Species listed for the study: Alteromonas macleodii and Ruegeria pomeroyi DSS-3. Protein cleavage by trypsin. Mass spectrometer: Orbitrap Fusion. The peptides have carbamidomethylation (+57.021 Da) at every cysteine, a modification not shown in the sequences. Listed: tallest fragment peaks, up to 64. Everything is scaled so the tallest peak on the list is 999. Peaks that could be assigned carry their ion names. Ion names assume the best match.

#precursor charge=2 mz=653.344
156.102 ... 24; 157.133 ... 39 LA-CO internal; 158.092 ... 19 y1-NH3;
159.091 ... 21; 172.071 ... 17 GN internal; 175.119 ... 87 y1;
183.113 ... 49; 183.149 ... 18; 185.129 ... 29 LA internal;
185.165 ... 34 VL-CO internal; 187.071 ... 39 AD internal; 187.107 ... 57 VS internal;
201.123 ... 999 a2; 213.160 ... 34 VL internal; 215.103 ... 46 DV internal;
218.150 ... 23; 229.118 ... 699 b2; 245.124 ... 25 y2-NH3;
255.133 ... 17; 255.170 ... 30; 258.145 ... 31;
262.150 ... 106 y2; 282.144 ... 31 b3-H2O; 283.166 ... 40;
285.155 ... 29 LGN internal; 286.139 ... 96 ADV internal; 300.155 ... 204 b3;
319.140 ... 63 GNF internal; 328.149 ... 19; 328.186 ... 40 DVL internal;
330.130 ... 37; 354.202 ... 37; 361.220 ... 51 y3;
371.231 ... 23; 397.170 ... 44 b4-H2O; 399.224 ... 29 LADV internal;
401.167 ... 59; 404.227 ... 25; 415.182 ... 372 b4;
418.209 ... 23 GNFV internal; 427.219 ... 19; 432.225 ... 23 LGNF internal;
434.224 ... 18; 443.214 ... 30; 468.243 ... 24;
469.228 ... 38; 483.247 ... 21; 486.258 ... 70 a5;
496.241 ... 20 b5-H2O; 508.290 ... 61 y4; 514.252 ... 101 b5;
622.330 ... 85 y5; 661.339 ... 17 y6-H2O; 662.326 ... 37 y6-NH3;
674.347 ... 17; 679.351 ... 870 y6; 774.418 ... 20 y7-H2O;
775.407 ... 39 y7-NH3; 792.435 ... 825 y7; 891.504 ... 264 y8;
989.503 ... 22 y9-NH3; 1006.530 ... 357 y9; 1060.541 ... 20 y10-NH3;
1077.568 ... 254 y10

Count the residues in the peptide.
Length: 12 residues.

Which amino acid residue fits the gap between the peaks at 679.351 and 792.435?
Subtraction gives 113.084, which matches the residue mass of leucine or isoleucine (L/I) (113.084).

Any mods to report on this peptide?
None to report.

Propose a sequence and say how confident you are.
DLADVLGNFVSR, probability 0.99

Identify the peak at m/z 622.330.
m/z 622.330, ion y5, the last 5 residues (NFVSR), charge 1+.

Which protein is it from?
Methionine--tRNA ligase (metG, Q5LTL1, Ruegeria pomeroyi), residues 397 to 408.

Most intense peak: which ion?
The signal at m/z 201.123 corresponds to a2, namely the first 2 residues (DL), charge 1+, minus CO.